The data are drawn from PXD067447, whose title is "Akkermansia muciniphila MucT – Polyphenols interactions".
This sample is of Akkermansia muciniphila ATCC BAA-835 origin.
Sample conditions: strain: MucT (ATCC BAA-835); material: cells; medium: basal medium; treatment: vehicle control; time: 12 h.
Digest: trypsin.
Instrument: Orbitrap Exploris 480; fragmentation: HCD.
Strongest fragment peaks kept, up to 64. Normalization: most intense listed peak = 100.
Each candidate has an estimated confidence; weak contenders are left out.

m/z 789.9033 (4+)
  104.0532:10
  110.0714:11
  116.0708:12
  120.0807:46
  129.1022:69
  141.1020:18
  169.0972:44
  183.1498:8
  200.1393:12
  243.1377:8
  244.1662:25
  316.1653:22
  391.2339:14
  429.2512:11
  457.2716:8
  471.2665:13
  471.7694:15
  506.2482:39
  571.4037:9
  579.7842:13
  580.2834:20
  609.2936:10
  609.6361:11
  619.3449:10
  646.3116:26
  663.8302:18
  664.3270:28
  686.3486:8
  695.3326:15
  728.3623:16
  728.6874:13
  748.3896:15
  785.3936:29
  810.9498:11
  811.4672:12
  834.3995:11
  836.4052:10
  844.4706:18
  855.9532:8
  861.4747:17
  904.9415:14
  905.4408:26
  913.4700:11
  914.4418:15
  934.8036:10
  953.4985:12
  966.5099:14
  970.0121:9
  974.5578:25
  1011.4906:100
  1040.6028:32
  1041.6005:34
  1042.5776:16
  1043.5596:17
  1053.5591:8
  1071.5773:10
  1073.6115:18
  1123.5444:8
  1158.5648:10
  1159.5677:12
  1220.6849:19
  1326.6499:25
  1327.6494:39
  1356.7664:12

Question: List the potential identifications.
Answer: KNIFDTDAFAKYAADHQFVLLELDFPK (probable)

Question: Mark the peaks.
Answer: 129.1022 y1-18, 120.0807 immonium F, 1327.6494 y23^2, 646.3116 b17^3, 905.4408 b8, 974.5578 y8, 244.1662 y2, 1220.6849 y10, 861.4747 y7, 728.3623 b19^3, 748.3896 y6, 695.3326 b18^3, 904.9415 b16^2, 391.2339 y3, 953.4985 y16^2, 110.0714 immonium H, 834.3995 b7, 619.3449 y5, 836.4052 b15^2, 1123.5444 b10
Likely co-fragmented peptide: MPIKINFPVPAFPEGASFFTR [z=3] - 785.3936 y7, 844.4706 b7, 914.4418 y8, 1011.4906 y9, 1040.6028 b9, 1158.5648 y10, 1326.6499 y12